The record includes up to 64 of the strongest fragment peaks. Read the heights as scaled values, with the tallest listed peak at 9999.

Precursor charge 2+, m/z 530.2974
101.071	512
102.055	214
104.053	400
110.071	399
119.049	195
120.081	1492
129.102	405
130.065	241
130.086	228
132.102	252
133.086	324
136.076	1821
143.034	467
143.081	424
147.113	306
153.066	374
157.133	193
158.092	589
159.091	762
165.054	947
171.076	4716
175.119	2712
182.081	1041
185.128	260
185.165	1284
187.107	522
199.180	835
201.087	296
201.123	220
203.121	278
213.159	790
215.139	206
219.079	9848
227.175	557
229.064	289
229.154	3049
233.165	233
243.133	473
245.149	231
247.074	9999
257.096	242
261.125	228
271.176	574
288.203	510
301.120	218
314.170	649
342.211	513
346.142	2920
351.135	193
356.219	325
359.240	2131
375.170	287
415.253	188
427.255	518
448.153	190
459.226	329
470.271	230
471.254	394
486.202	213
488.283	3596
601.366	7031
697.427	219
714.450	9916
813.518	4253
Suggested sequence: DMVLIEALR (prob. 0.99)
Modifications: none
Formula: C46H82N12O14S
Precursor mass error: +0.8 ppm
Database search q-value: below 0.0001
Taxon: Drosophila melanogaster
Neutral mass: 1058.580 Da
Fragment assignments: immonium E (102.055), immonium M (104.053), int(AL-28) (157.133), y1-17 (158.092), y1 (175.119), int(AL) (185.128), int(VL-28) (185.165), int(LI-28) (199.180), int(EA) (201.087), int(VL) (213.159), int(IE-28) (215.139), a2 (219.079), int(LI) (227.175), b2-18 (229.064), int(IE) (243.133), b2 (247.074), y2-17 (271.176), y2 (288.203), int(IEA) (314.170), y3-17 (342.211), b3 (346.142), int(LIE) (356.219), y3 (359.240), int(LIEA) (427.255), b4 (459.226), y4-18 (470.271), y4-17 (471.254), y4 (488.283), y5 (601.366), y6-17 (697.427), y6 (714.450), y7 (813.518)

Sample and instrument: The material is from Drosophila melanogaster. Digestion of the proteins employed trypsin. The instrument was Q Exactive, and the fragmentation method was HCD.